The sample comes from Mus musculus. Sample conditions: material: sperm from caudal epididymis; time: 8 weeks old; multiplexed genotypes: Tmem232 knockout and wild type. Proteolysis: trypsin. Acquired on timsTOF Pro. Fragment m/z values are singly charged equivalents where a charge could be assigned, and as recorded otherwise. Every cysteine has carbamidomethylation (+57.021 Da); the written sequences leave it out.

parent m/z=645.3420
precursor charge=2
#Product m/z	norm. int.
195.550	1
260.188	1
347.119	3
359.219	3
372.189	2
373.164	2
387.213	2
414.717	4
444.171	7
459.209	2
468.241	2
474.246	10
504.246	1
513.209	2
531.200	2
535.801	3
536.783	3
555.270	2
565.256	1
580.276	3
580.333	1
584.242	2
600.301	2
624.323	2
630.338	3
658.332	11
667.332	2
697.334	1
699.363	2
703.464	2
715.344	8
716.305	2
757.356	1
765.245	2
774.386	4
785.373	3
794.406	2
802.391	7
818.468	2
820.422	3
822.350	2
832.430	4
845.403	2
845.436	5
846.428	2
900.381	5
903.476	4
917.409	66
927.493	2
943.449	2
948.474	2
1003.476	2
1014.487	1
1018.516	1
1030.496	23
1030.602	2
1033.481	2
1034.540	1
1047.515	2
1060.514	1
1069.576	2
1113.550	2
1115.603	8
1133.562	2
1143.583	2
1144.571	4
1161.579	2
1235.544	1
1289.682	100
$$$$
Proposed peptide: RMVSPSGSDLLK
Probability correct: 99%
Modifications: none
Precursor mass error: -8.9 ppm
Intensity explained: 71%
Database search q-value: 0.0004
Protein: Cysteine-rich secretory protein 1 (Crisp1, Q03401)
Species: Mus musculus
Neutral mass: 1288.669 Da
Residues the ladder does not order: R1-V3, P5-S6
Explained peaks: 903.476 y9 | 387.213 b3 | 474.246 b4 | 658.332 b6 | 715.344 b7 | 802.391 b8 | 917.409 b9 | 459.209 b9++ | 1030.496 b10 | 1143.583 b11 | 697.334 b7-H2O | 785.373 b8-NH3 | 900.381 b9-NH3 | 359.219 a3 | 630.338 a6 | 774.386 a8 | 1289.682 parent | 347.119 int(SGSD) | 444.171 int(PSGSD)